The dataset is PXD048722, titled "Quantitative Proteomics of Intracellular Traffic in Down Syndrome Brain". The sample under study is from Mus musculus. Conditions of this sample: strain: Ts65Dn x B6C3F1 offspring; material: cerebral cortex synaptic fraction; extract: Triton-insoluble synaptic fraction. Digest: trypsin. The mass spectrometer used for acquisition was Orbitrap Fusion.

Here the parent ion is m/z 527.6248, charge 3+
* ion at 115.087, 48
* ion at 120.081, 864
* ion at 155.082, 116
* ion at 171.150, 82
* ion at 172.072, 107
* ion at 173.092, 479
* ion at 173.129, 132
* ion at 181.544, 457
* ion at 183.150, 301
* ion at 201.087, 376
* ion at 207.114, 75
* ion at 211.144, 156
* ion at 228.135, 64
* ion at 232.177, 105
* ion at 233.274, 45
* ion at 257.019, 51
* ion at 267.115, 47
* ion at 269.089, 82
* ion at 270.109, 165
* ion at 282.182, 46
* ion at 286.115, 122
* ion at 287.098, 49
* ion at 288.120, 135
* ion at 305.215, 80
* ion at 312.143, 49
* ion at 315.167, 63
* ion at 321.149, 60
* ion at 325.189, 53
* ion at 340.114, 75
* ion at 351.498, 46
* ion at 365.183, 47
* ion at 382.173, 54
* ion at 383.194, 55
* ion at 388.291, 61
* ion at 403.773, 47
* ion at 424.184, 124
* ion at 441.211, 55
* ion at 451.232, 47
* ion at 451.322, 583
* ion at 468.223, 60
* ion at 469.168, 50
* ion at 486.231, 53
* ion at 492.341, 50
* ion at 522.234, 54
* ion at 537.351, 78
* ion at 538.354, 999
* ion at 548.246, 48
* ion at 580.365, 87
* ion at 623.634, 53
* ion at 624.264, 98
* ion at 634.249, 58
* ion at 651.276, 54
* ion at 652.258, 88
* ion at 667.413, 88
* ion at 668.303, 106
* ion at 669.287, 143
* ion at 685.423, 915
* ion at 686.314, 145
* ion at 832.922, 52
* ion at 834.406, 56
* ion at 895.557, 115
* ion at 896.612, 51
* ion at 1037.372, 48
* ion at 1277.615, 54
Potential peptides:
- AESLNGNPLFSK(+304.21) (prob. 0.99)
PTMs: a TMTpro tag on K12 | Precursor error: -0.3 ppm | Bonds covered: 6 of 11 | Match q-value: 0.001 | Protein: Ferrochelatase, mitochondrial (Fech, P22315) | Residues: 367-378 | Precursor neutral mass: 1579.853 Da | Stretches of unproven order: A1-E2, L4-N7, P8-L9
Peak assignments: immonium F at 120.08, internal NG at 172.07, a2+ at 173.09, internal PL-CO at 183.15, b2+ at 201.09, internal PL at 211.14, internal LN at 228.14, b3-H2O+ at 270.11, internal NGN at 286.12, b3+ at 288.12, whole tag at 305.22, internal SLN at 315.17, internal NPL at 325.19, b4-H2O+ at 383.19, y1+ at 451.32, y2+ at 538.35, y3-H2O+ at 667.41, b7-H2O+ at 668.30, b7-NH3+ at 669.29, y3+ at 685.42, b7+ at 686.31, y5+ at 895.56